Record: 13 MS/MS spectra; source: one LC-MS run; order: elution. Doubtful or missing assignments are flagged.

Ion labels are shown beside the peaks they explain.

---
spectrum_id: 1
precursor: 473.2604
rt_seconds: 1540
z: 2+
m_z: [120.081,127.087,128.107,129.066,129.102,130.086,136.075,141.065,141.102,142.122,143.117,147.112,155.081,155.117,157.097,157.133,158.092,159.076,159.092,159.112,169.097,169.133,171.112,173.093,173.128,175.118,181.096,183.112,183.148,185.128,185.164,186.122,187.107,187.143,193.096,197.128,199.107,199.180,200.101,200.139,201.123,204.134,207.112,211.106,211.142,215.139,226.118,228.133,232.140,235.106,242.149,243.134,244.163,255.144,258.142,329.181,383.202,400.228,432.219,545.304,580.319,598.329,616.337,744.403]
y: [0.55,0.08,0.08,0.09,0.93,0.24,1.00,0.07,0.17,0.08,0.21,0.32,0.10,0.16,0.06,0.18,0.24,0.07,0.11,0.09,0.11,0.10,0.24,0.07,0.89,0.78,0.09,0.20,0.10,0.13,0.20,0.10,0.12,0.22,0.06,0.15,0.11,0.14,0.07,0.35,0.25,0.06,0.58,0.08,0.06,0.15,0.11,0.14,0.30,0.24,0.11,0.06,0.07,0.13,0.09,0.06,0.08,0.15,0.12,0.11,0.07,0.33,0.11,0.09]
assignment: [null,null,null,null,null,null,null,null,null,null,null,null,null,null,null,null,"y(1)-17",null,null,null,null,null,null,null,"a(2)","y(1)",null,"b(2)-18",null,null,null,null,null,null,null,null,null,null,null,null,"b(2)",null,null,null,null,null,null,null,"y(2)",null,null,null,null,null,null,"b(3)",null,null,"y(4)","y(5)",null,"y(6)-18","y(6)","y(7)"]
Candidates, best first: {"SIQALAEGR as its M+1 isotope": "99%"}
Modifications: none
Share of listed intensity explained: 27%
Measured neutral mass: 944.506 Da (M+1 peak)

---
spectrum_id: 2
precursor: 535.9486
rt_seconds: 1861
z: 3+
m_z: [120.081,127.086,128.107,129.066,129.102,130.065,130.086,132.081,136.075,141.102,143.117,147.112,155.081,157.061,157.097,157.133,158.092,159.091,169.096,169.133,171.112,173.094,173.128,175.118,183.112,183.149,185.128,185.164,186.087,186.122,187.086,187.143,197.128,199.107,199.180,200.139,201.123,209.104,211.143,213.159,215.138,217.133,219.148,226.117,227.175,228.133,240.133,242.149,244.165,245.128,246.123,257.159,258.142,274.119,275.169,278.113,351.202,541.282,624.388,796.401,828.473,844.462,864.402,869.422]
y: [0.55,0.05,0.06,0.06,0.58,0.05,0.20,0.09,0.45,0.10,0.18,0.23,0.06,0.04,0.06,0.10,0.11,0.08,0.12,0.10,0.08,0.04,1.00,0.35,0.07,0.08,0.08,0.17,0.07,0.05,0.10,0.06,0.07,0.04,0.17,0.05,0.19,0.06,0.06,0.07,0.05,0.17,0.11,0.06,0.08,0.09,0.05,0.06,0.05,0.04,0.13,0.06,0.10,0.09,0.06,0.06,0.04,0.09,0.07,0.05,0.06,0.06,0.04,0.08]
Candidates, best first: no reliable match
Measured neutral mass: 1604.824 Da

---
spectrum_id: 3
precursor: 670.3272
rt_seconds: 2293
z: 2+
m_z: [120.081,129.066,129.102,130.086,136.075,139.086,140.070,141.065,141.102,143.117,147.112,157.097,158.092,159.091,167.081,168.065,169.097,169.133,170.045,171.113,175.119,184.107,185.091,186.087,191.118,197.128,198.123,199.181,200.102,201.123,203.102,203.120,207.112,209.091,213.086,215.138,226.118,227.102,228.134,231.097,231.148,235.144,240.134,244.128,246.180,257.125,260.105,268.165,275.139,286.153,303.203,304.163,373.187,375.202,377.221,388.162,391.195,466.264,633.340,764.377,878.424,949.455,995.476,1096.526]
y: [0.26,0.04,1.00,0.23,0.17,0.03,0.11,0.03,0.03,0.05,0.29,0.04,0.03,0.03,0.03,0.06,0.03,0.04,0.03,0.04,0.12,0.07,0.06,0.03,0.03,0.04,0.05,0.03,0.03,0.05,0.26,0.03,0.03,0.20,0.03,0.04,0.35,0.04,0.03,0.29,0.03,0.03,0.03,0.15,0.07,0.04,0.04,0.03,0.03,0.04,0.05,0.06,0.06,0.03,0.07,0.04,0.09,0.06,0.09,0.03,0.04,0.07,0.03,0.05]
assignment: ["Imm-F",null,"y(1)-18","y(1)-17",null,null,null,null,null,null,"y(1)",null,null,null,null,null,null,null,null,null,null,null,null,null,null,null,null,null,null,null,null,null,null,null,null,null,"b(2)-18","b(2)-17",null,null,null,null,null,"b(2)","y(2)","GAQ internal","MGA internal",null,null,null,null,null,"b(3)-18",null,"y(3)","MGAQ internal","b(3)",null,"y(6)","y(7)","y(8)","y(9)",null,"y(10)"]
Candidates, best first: {"DKFANMGAQMVK": "75%"}
Measured neutral mass: 1338.640 Da

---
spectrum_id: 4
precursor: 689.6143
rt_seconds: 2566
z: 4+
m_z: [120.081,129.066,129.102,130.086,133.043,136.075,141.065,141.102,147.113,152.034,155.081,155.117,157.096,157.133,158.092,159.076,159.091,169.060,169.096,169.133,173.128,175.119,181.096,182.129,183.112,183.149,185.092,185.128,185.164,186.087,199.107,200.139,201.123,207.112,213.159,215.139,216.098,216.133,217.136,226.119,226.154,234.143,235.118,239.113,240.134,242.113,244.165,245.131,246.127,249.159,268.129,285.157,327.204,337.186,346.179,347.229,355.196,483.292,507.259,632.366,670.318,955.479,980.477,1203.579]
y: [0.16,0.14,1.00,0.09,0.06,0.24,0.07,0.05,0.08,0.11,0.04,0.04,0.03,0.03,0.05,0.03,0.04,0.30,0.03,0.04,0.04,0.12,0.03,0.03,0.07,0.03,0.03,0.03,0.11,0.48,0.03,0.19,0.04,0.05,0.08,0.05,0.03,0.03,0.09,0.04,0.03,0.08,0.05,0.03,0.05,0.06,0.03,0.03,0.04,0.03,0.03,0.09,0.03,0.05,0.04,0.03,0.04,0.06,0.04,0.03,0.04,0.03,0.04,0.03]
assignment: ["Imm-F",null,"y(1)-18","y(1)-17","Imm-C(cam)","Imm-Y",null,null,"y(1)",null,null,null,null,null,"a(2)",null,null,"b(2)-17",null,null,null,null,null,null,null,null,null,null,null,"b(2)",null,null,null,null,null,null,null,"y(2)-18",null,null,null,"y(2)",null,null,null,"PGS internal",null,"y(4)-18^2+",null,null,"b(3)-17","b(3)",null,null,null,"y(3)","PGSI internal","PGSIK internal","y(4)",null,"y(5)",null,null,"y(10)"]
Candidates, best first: {"GQVLAKPGSIKPHTHFTGEVYC(cam)LSK as its M+1 isotope": "90%"}
Modifications: carbamidomethylation on C22
Share of listed intensity explained: 58%
Measured neutral mass: 2754.428 Da (M+1 peak)

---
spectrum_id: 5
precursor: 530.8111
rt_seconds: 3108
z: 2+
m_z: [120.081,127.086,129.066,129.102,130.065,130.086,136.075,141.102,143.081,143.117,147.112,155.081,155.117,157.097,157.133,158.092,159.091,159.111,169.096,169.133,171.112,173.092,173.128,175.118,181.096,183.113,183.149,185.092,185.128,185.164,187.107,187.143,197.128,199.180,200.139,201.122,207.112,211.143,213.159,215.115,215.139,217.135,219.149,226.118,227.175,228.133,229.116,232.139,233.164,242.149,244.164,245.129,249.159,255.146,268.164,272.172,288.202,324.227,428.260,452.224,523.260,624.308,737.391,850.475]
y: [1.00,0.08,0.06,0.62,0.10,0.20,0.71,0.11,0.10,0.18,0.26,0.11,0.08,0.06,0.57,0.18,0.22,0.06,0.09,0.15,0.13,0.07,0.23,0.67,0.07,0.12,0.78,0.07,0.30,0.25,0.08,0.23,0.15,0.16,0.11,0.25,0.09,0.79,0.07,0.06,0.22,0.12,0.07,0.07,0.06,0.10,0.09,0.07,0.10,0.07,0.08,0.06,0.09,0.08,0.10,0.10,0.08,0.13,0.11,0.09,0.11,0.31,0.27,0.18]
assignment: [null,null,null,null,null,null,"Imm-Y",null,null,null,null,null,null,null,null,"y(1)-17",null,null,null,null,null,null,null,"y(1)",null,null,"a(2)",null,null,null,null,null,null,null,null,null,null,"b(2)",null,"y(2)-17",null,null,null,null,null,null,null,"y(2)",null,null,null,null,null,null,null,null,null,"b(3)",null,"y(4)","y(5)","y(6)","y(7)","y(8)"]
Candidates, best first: {"IPLITAGYGR": "99%"}
Modifications: none
Share of listed intensity explained: 35%
Measured neutral mass: 1059.608 Da

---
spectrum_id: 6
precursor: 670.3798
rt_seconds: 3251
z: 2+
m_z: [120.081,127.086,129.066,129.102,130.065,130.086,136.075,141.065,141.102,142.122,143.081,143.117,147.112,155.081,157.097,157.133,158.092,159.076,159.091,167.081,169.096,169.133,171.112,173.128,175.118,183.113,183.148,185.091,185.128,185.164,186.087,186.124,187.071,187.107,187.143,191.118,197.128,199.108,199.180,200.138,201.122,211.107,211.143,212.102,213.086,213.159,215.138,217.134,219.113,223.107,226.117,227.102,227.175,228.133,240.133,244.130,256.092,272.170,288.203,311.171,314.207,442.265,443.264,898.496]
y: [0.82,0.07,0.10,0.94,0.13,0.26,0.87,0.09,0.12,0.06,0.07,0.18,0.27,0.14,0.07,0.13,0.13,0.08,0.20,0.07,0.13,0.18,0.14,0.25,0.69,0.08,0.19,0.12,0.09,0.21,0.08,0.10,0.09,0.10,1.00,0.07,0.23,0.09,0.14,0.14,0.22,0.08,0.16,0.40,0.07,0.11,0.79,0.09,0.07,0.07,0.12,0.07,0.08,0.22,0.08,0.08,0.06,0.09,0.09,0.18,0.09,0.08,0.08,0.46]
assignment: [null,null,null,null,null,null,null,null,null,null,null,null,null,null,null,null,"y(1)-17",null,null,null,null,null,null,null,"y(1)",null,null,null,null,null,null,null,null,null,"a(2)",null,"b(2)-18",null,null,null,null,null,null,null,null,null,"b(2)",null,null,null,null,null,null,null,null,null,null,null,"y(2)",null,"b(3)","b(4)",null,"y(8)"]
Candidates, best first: {"TLVQPGEEVVLR": "70%"}
Measured neutral mass: 1338.745 Da

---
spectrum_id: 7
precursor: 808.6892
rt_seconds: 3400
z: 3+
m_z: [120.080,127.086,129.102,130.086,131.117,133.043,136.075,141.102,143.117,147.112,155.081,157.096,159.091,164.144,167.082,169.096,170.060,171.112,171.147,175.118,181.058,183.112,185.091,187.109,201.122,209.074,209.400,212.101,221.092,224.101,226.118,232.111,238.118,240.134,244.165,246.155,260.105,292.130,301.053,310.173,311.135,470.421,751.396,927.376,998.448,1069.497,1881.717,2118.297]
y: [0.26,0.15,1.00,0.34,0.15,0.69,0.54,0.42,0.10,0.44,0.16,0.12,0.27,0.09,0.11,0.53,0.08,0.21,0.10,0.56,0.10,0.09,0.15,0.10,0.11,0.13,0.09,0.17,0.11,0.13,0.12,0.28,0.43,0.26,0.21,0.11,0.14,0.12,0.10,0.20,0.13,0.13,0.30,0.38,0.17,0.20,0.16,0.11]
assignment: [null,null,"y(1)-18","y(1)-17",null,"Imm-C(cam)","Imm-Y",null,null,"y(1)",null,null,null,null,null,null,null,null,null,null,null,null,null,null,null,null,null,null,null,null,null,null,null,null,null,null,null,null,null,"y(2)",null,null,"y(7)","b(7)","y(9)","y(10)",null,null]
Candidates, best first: {"LC(cam)EHC(cam)LNPAC(cam)VASC(cam)PSGSIYK as its M+1 isotope": "90%"}
Modifications: carbamidomethylation on C2, carbamidomethylation on C5, carbamidomethylation on C10 and carbamidomethylation on C14
Share of listed intensity explained: 39%
Measured neutral mass: 2423.046 Da (M+1 peak)

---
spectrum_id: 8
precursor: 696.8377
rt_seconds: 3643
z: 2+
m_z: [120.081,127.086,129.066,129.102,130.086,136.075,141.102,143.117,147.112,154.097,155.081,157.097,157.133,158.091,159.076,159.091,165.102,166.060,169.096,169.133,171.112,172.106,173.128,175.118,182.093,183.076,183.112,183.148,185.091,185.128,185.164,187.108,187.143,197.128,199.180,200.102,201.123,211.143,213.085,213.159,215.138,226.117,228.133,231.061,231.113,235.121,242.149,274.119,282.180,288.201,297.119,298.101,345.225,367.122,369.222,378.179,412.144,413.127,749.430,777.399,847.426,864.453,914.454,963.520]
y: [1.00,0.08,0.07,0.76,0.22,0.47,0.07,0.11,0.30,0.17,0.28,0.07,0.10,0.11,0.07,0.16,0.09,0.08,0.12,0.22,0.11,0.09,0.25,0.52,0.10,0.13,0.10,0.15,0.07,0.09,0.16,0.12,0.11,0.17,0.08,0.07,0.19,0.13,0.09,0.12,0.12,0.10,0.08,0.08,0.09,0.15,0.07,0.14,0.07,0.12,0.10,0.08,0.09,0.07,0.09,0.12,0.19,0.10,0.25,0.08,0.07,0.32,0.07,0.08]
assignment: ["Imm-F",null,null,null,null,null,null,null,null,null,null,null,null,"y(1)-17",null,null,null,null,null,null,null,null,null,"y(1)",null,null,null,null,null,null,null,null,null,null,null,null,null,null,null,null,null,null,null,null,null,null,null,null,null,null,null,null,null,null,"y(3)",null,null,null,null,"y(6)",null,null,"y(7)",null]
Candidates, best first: {"FC(cam)GIHFFNPPR as its M+1 isotope": "40%"}
Measured neutral mass: 1391.661 Da (M+1 peak)

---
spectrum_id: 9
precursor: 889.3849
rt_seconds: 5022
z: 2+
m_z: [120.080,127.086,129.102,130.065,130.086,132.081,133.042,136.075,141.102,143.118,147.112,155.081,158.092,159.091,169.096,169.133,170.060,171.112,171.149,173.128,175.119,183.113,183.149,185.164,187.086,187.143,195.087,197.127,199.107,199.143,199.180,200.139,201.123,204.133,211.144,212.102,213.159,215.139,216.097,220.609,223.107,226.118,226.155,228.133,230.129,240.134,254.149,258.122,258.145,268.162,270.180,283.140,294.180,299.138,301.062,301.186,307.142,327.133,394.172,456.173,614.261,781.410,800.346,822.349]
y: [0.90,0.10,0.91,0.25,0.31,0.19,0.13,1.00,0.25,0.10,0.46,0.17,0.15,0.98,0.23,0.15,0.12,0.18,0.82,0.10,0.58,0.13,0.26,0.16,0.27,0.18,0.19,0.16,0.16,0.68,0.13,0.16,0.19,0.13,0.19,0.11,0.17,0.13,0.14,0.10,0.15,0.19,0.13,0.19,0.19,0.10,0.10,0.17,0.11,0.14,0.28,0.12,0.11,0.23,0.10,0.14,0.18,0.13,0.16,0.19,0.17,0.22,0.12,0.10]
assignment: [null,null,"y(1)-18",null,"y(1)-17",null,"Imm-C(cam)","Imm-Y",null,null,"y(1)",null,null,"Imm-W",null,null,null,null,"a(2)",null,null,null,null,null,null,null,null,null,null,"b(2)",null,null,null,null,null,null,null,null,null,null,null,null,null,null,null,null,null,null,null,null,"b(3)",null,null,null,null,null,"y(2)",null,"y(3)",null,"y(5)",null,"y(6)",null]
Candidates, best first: {"VVAWYDNEWGYSC(cam)K as its M+1 isotope": "95%"}
Modifications: carbamidomethylation on C13
Share of listed intensity explained: 40%
Measured neutral mass: 1776.755 Da (M+1 peak)

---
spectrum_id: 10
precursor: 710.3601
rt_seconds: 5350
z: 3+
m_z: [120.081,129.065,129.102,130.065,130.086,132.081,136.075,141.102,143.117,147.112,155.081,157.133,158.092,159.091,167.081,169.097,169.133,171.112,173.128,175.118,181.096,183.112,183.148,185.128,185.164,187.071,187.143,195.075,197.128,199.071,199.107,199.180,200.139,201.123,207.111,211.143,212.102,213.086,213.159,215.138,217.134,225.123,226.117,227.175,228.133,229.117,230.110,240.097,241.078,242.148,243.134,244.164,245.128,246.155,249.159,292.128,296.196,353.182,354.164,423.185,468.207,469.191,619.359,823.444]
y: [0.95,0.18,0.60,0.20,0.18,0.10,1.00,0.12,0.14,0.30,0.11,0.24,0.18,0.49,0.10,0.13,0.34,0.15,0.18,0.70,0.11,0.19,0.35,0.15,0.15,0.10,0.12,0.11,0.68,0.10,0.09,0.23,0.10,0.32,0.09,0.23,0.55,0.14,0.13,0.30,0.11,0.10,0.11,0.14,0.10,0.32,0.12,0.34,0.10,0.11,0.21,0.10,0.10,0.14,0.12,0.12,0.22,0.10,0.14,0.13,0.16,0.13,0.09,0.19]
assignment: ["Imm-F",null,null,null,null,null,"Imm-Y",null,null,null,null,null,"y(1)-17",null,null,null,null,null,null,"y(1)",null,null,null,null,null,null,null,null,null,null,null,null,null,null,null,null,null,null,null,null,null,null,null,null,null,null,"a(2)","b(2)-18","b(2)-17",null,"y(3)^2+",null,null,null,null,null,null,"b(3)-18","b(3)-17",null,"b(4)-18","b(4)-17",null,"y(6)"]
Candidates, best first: {"QELDLYQC(cam)VRPIQYFR as its M+1 isotope": "50%"}
Measured neutral mass: 2128.058 Da (M+1 peak)

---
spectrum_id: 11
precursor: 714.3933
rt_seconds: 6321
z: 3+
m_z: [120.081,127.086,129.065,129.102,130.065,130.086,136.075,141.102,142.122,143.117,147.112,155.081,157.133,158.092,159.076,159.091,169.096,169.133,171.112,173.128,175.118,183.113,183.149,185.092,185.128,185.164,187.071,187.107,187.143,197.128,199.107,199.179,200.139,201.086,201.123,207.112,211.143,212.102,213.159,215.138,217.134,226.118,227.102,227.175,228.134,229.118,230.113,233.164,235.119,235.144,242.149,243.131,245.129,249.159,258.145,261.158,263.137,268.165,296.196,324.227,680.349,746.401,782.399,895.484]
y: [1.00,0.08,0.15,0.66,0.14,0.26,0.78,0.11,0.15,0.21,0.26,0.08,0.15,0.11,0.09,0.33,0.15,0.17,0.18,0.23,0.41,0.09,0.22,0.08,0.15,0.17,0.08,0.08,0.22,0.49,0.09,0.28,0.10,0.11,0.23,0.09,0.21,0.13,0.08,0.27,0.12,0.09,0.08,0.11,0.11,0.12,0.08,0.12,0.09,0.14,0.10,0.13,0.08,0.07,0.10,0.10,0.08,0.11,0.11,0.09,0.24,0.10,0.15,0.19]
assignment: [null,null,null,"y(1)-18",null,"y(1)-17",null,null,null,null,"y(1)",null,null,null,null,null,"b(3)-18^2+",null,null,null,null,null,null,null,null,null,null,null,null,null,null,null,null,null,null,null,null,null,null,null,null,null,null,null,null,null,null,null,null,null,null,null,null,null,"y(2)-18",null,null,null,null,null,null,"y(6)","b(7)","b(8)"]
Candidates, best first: {"KPEIDAQLIADSITQQLEK as its M+1 isotope": "30%", "KPELDAQLIADSITQQLEK as its M+1 isotope": "30%"}
Leucine and isoleucine cannot be told apart here.
Measured neutral mass: 2140.158 Da (M+1 peak)

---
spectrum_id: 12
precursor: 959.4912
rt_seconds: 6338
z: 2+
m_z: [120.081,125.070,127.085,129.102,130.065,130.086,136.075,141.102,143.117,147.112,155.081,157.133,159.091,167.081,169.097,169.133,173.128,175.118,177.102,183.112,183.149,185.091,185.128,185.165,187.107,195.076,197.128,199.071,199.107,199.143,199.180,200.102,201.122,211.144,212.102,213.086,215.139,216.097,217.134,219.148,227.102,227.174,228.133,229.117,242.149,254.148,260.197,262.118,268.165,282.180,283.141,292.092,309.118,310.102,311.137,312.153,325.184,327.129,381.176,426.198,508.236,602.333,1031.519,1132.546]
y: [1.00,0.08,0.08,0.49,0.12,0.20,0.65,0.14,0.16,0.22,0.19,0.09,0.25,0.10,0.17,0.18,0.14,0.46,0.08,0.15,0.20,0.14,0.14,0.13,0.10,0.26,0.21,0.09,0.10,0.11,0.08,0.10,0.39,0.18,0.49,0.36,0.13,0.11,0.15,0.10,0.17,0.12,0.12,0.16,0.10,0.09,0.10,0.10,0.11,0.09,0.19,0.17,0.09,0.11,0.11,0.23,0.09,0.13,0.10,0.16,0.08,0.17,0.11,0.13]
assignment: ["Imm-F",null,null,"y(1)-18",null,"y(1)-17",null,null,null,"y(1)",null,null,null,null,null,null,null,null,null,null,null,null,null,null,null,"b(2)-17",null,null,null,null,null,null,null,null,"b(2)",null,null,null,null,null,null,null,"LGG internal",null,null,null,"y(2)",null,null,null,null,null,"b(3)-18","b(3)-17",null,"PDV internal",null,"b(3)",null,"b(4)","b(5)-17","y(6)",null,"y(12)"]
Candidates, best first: {"NPDVVFLGGMDAVGGPMLK as its M+1 isotope": "85%"}
Modifications: none
Share of listed intensity explained: 35%
Measured neutral mass: 1916.968 Da (M+1 peak)

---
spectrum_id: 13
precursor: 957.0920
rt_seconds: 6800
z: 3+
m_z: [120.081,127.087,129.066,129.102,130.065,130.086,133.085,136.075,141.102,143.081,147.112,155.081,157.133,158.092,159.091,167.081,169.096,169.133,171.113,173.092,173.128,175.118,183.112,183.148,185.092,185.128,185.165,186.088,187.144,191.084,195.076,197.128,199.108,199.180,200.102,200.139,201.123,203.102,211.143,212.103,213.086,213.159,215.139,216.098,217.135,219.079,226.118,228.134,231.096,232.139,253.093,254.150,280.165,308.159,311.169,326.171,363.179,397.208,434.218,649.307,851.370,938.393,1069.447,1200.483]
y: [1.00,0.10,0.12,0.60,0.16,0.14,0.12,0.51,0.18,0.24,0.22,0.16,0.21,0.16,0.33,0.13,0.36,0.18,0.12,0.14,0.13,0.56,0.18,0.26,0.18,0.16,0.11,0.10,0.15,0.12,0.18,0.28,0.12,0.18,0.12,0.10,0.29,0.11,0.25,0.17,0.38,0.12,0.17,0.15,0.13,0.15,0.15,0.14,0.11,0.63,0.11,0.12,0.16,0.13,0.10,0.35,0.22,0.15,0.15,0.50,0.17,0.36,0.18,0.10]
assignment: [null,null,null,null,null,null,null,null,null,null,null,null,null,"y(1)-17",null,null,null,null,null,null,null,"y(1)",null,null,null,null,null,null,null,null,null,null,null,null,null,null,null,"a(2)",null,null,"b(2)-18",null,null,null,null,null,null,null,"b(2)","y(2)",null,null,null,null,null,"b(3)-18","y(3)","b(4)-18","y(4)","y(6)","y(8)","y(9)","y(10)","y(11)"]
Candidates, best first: {"ETIAAEDILHDMGAISMMSSDSQAMGR as its M+2 isotope": "90%"}
Modifications: none
Share of listed intensity explained: 30%
Measured neutral mass: 2868.254 Da (M+2 peak)

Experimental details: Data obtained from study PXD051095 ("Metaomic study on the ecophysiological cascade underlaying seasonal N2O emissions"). Experimental condition: organism: wastewater treatment plant microbial community; extract: total protein, tryptic peptides. Protease for the digest: trypsin. Instrument = Q Exactive Plus; fragmentation = HCD.